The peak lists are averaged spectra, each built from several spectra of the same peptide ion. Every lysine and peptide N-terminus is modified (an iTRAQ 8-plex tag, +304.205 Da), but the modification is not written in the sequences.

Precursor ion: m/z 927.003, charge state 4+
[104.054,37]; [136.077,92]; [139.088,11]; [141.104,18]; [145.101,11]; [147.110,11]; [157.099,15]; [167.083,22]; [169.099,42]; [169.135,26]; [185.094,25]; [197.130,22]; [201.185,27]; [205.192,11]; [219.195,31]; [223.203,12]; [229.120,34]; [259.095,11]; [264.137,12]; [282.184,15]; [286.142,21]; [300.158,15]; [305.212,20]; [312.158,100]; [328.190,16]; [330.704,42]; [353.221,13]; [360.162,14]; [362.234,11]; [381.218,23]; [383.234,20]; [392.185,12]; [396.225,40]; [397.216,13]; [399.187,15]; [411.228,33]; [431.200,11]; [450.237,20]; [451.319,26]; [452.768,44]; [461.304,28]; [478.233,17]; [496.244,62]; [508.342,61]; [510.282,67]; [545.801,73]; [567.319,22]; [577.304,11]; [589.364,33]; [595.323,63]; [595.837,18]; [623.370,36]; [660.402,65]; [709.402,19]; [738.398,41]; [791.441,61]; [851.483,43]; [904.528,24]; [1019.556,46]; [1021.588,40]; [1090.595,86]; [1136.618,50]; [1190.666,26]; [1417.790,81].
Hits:
1. GVQAMLDAVIDYLPSPVDVPAIN(+0.98)GILDDGK - 0.99
Modifications: deamidation on N23
Monoisotopic mass: 3703.9844 Da
Bond coverage: 16 of 29
Protein's organism: Escherichia coli
Order taken from the database: V9-V19, P20-I22, G24-I25
Assignments: M immonium (104.054); Y immonium (136.077); int(PA-CO) (141.104); int(PS-CO) (157.099); int(PS-H2O) (167.083); int(PA) (169.099); int(PV-CO) (169.135); int(PS) (185.094); int(PV) (197.130); int(LD) (229.120); int(PAI) (282.184); int(DAV) (286.142); int(LDA) (300.158); intact tag (305.212); int(PVD) (312.158); int(VID) (328.190); int(MLD) (360.162); b1 (362.234); int(PSPV) (381.218); int(IDY) (392.185); int(PAIN(+0.98)) (397.216); int(SPVD) (399.187); int(PVDV) (411.228); int(AMLD) (431.200); y1 (451.319); b2 (461.304); int(PSPVD) (496.244); y2 (508.342); int(PAIN(+0.98)GI) (567.319); b3 (589.364); y3 (623.370); b4 (660.402); y11 2+ (709.402); y4 (738.398); b5 (791.441); y5 (851.483); b6 (904.528); b7 (1019.556); y7 (1021.588); b8 (1090.595); y8 (1136.618)

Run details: Biological source: Escherichia coli. MS/MS fragmentation: HCD.